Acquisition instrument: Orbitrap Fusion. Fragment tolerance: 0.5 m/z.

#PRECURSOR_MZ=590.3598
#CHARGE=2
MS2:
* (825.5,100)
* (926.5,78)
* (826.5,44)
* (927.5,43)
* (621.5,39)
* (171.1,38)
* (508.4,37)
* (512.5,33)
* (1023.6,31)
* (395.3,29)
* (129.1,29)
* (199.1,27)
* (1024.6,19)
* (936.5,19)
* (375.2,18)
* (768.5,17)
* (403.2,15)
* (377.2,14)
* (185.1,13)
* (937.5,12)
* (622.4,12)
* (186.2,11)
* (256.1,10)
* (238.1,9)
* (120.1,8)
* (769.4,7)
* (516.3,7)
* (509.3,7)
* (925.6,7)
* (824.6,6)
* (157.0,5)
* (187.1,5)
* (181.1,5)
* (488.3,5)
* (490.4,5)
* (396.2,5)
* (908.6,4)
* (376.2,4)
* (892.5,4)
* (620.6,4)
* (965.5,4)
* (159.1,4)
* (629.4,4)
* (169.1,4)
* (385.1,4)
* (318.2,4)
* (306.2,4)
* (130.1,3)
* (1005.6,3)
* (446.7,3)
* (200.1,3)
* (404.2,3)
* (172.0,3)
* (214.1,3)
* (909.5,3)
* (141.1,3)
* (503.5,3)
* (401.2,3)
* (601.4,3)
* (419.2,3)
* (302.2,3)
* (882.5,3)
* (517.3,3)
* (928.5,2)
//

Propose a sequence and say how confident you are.
  GVPTGFILPIR(+10) | 99%

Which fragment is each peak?
120.1 -> F immonium; 129.1 -> a2+; 157.0 -> b2+; 185.1 -> y1+; 377.2 -> y3-H2O+; 395.3 -> y3+; 396.2 -> y3+ iso1; 490.4 -> y4-H2O+; 508.4 -> y4+; 509.3 -> y4+ iso1; 512.5 -> y9++; 621.5 -> y5+; 622.4 -> y5+ iso1; 768.5 -> y6+; 769.4 -> y6+ iso1; 825.5 -> y7+; 826.5 -> y7+ iso1; 882.5 -> b9+; 908.6 -> y8-H2O+; 926.5 -> y8+; 927.5 -> y8+ iso1; 1005.6 -> y9-H2O+; 1023.6 -> y9+; 1024.6 -> y9+ iso1

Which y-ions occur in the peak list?
y1, y3, y4, y5, y6, y7, y8 and y9.

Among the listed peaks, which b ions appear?
b2 and b9.

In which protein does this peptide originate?
C-1-tetrahydrofolate synthase, cytoplasmic (MTHFD1, P11586), residues 879 to 889.